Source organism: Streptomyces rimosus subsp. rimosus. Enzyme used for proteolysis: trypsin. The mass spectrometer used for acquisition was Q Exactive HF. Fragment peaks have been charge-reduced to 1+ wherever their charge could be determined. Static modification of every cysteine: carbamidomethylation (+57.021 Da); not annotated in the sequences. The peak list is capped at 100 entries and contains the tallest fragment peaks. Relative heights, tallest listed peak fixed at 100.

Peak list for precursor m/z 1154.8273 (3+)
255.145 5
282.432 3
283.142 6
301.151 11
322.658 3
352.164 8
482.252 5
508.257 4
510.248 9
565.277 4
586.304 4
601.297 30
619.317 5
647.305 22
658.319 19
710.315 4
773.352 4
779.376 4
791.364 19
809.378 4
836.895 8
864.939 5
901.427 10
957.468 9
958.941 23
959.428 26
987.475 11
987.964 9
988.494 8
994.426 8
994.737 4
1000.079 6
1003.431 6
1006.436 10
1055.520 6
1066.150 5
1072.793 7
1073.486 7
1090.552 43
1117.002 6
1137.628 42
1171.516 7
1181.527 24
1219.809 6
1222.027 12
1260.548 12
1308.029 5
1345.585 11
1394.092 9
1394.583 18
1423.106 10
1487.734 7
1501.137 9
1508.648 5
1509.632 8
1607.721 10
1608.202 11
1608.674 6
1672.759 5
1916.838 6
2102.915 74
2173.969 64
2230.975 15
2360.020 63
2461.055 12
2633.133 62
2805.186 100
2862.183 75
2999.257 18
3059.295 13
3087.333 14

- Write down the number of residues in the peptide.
  The peptide is 36 residues long.

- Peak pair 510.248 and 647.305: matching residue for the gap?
  Gap: 137.057 | Match: histidine (H) | Residue mass: 137.059

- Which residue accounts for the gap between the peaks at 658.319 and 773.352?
  The match is aspartate (D): gap 115.033, residue mass 115.027.

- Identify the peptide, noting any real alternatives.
  VWSHHGSPVLADRDDEDGEAGETGDGDGPGAGSVGG (99%)

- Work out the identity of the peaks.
  y8 601.30
y9 658.32
y10 773.35
b4 510.25
b5 647.31
b7 791.36
b9 987.48
b11^2+ 586.30
b14^2+ 779.38
b15 1672.76
b15^2+ 836.90
b16^2+ 901.43
b17 1916.84
b17^2+ 958.94
b19 2102.92
b20 2173.97
b21 2230.98
b22 2360.02
b23 2461.06
b25 2633.13
b26^2+ 1345.59
b27 2805.19
b28 2862.18
b30^2+ 1508.65
b31 3087.33
y4-H2O 301.15
b22-H2O^2+ 1171.52
b23-H2O^2+ 1222.03
b27-H2O^2+ 1394.09
b27-NH3^2+ 1394.58
b28-NH3^2+ 1423.11
b30-NH3 2999.26
a4 482.25
a5 619.32
a31 3059.30
GPGA internal 283.14

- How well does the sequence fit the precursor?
  From the calculated m/z, 1154.8282, an error of -0.8 ppm follows.

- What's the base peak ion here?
  It is b27 at m/z 2805.186: the first 27 residues (VWSHHGSPVLADRDDEDGEAGETGDGD), charge 1+.

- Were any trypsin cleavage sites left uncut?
  Cleavage was missed after R13, for a total of 1.